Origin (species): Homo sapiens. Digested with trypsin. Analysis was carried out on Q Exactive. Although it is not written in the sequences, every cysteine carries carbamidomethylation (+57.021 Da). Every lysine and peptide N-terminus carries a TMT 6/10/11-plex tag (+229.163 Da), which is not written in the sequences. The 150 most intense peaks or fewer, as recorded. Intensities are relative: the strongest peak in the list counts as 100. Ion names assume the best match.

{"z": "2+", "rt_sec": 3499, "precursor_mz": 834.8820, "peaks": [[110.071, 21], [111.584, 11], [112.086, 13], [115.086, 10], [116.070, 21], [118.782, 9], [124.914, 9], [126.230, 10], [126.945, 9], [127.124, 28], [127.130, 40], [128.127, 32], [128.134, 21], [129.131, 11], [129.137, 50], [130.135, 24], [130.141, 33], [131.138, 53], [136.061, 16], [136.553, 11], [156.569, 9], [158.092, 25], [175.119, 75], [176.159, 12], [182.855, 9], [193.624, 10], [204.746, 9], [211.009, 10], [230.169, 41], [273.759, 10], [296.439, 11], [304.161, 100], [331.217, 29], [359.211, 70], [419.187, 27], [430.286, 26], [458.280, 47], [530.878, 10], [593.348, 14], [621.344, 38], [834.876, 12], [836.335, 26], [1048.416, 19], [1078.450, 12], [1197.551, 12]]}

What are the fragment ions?
112.086: immonium R-17
127.124: reporter
127.130: reporter
128.127: reporter
128.134: reporter
129.131: reporter
129.137: reporter
130.135: reporter
130.141: reporter
131.138: reporter
158.092: y1-17
175.119: y1
230.169: cleaved tag
304.161: y2
331.217: a1
359.211: b1
419.187: y3
430.286: a2
458.280: b2
593.348: a3
621.344: b3
834.876: precursor^2
1048.416: y10

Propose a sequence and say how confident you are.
{"EVYPDSGSADDER": "very strong"}

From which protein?
Lysosomal cobalamin transporter ABCD4 (ABCD4, O14678), residues 480 to 492.

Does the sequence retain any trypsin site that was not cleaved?
No, none.